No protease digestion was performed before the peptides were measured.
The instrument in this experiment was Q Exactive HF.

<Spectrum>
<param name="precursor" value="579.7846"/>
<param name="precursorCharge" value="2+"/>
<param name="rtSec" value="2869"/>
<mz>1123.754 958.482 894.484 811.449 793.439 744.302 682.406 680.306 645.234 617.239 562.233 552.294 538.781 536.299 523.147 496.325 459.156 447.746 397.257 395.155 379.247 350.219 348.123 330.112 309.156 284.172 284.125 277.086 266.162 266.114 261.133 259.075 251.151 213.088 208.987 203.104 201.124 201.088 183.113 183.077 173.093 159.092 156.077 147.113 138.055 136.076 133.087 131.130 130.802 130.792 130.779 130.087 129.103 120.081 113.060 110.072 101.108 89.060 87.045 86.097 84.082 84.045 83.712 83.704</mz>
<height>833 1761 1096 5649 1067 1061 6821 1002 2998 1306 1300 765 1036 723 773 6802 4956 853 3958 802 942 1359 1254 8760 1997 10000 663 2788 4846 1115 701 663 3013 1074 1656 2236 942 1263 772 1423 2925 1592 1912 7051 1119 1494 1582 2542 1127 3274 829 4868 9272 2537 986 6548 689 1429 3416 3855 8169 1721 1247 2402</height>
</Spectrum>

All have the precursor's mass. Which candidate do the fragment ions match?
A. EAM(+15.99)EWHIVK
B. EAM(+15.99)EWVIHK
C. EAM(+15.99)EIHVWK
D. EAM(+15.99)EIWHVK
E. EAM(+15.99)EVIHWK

Pick B, EAM(+15.99)EWVIHK. Matches (b and y ions) = 7 for A, 9 for B, 6 for C, 6 for D and 6 for E.

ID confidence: 99%
Ions assigned:
m/z 147.113: y1
m/z 284.172: y2
m/z 397.257: y3
m/z 496.325: y4
m/z 682.406: y5
m/z 811.449: y6
m/z 958.482: y7
m/z 201.088: b2
m/z 348.123: b3
m/z 129.103: y1-18
m/z 130.087: y1-17
m/z 266.162: y2-18
m/z 379.247: y3-18
m/z 793.439: y6-18
m/z 894.484: y7-64
m/z 183.077: b2-18
m/z 284.125: b3-64
m/z 330.112: b3-18
m/z 459.156: b4-18
m/z 645.234: b5-18
m/z 744.302: b6-18
m/z 173.093: a2
m/z 251.151: internal IH
m/z 259.075: internal M(+15.99)E-18
m/z 277.086: internal M(+15.99)E
m/z 350.219: internal VIH
m/z 536.299: internal WVIH
m/z 562.233: internal M(+15.99)EWV
m/z 84.045: immonium E-18
m/z 84.082: immonium K-17
m/z 86.097: immonium L/I
m/z 101.108: immonium K
m/z 110.072: immonium H
m/z 159.092: immonium W